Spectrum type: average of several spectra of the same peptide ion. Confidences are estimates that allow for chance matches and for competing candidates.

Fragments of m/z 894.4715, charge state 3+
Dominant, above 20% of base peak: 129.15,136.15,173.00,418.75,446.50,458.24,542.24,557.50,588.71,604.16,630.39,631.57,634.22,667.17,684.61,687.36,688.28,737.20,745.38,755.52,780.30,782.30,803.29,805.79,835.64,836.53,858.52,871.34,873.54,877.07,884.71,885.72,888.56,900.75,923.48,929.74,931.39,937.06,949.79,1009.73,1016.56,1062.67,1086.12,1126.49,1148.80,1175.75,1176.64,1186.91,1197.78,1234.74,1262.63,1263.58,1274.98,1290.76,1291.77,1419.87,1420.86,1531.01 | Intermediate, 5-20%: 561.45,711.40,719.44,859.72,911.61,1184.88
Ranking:
  GIAIRPEVLLLDEPC(+45.99)SALDPISTGR (prob. 0.99)
Molecular formula: C116H197N31O37S2; Calculated monoisotopic mass: 2680.3928 Da; Intensity explained: 43%; Backbone bonds with an ion: 11 of 24; Protein: Phosphate import ATP-binding protein PstB (pstB, P0AAH0); Protein positions: 167-191; Order taken from the database: G1-R5, P6-V8, P14-C15, P20-R25
Ion assignments:
m/z 630.39: y6
m/z 858.52: y8
m/z 745.38: y7
m/z 1262.63: y12
m/z 1419.87: b13
m/z 877.07: b16++
m/z 888.56: parent-H2O+++
m/z 1290.76: b12
m/z 1016.56: y10
m/z 1062.67: b10
m/z 1420.86: b13 iso1
m/z 923.48: y17++
m/z 588.71: b11++
m/z 1291.77: b12 iso1
m/z 418.75: b8++
m/z 1086.12: y20++
m/z 687.36: y13-H2O++
m/z 1175.75: b11
m/z 1263.58: y12 iso1
m/z 719.44: b7-H2O
m/z 859.72: y8 iso1
m/z 911.61: y9-H2O

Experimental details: Organism(s): Escherichia coli. MS2 fragmentation method: HCD. Expect fragment mass errors of up to 0.5 m/z.